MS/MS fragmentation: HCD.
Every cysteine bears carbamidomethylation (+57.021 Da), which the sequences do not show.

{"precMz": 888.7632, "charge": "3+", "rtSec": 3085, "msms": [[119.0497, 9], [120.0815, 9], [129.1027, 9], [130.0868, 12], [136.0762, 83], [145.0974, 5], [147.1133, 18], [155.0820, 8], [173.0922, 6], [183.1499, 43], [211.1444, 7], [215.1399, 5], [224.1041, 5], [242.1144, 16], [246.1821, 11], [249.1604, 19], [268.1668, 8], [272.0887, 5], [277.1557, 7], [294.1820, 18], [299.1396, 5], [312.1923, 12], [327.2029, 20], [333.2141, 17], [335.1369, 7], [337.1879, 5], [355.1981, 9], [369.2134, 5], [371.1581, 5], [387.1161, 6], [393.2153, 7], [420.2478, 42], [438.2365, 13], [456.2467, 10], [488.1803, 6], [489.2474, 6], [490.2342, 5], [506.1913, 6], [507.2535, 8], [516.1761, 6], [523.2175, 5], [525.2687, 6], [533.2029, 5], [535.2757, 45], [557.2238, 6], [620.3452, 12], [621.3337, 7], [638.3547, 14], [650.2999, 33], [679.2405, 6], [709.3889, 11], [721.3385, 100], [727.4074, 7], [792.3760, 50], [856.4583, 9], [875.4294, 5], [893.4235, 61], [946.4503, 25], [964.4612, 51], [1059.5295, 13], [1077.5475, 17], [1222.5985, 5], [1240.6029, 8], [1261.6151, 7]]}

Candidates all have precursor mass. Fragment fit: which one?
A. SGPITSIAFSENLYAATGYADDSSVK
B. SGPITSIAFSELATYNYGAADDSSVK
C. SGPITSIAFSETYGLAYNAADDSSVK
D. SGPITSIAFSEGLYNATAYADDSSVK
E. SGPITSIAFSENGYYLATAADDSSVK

E, sequence SGPITSIAFSENGYYLATAADDSSVK. Series b and y, matched ions: 11 for A, 12 for B, 12 for C, 11 for D and 17 for E.

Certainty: 0.99
Identified fragments: 120.0815 is F immonium, 129.1027 is y1-H2O, 130.0868 is y1-NH3, 136.0762 is Y immonium, 145.0974 is AT-CO internal, 147.1133 is y1, 155.0820 is GP internal, 173.0922 is AT internal, 183.1499 is PI-CO internal, 211.1444 is PI internal, 215.1399 is IT internal, 224.1041 is b3-H2O, 242.1144 is b3, 246.1821 is y2, 249.1604 is YL-CO internal, 268.1668 is GPI internal, 277.1557 is YL internal, 294.1820 is PIT-H2O internal, 312.1923 is PIT internal, 327.2029 is a4, 333.2141 is y3, 335.1369 is NGY internal, 337.1879 is b4-H2O, 355.1981 is b4, 369.2134 is GPIT internal, 420.2478 is y4, 438.2365 is b5-H2O, 456.2467 is b5, 525.2687 is b6-H2O, 535.2757 is y5, 638.3547 is b7-H2O, 650.2999 is y6, 709.3889 is b8-H2O, 721.3385 is y7, 727.4074 is b8, 792.3760 is y8, 856.4583 is b9-H2O, 893.4235 is y9, 946.4503 is y10-H2O, 964.4612 is y10, 1059.5295 is y11-H2O, 1077.5475 is y11, 1222.5985 is y12-H2O, 1240.6029 is y12, 1261.6151 is b13